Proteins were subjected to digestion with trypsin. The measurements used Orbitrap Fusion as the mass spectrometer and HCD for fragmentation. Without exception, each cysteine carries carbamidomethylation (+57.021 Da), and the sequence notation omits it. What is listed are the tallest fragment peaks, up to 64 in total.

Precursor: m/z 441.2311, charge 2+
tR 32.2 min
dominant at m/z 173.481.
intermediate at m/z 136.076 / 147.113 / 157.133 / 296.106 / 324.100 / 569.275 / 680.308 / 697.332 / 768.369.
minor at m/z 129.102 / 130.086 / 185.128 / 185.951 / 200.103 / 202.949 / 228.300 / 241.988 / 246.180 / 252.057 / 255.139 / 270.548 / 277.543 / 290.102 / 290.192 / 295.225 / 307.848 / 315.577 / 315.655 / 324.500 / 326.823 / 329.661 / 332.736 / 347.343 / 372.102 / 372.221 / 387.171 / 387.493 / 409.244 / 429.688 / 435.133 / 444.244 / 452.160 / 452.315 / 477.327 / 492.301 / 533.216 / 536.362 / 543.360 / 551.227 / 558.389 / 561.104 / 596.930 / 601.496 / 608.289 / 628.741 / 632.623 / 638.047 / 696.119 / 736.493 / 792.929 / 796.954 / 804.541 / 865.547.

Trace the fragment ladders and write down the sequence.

Converting the precursor at m/z 441.2311 (2+) to neutral mass gives 880.448 Da.

The y ladder begins at 19.018 (water plus a proton) and is read from the C-terminus:
y1 147.113: +128.095 = K
y2 246.180: +99.067 = V
y3 409.244: +163.064 = Y
y4 569.275: +160.031 = C(+57.02)
y5 697.332: +128.057 = Q
y6 768.369: +71.037 = A
From: last y ion; to: whole peptide (MH+); difference: 113.09 = L/I

The spectrum matches LAQCYVK, whose calculated mass is 880.448 Da. The mass differences alone cannot distinguish L from I.

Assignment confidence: 0.99
Annotation: 768.369 -> y6, 697.332 -> y5, 157.133 -> a2, 136.076 -> imm. Y, 569.275 -> y4, 680.308 -> y5-NH3, 147.113 -> y1, 185.128 -> b2, 409.244 -> y3, 452.160 -> int(QCY), 246.180 -> y2, 551.227 -> int(QCYV), 130.086 -> y1-NH3, 129.102 -> y1-H2O